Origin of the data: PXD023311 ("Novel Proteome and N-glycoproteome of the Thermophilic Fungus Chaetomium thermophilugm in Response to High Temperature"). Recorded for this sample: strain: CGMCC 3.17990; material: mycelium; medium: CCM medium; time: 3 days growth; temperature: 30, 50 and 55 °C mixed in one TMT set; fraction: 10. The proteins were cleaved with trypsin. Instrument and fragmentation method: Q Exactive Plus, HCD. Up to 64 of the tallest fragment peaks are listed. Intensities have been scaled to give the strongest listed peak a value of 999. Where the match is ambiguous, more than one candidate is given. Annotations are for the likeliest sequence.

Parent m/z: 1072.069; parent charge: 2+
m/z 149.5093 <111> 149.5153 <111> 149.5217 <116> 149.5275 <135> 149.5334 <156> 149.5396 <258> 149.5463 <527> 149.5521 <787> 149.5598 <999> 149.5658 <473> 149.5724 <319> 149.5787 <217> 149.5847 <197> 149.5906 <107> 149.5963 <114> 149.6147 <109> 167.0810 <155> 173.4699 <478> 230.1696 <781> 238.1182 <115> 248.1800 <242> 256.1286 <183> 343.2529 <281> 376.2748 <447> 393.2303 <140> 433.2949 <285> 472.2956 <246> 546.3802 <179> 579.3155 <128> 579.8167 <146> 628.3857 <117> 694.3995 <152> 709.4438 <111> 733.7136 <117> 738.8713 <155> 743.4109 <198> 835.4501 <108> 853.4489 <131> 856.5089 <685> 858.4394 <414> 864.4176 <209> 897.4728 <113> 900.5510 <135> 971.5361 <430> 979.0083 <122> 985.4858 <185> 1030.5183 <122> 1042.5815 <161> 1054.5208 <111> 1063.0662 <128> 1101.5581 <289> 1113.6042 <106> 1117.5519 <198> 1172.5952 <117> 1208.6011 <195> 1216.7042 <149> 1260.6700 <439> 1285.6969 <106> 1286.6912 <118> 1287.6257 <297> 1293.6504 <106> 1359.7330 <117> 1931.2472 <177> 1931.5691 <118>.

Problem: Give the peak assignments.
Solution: {"tag ion": 230.17, "b(1)+": 343.25, "y(1)+": 376.27, "y(2)+": 433.29, "b(2)+": 472.30, "y(3)+": 546.38, "b(4)+": 628.39, "y(4)+": 709.44, "b(5)+": 743.41, "y(5)+": 856.51, "b(6)+": 858.44, "y(6)+": 971.54, "b(8)+": 1030.52, "y(7)+": 1042.58, "precursor-H2O++": 1063.07, "b(9)+": 1101.56, "y(8)+": 1113.60, "b(10)+": 1172.60, "y(10)+": 1285.70, "y(10)+ isotope": 1286.69, "b(11)+": 1287.63}

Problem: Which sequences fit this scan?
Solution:
- (tmt)-IEGVDDTAAAN(deam)FYLGK(tmt) (prob. 99%)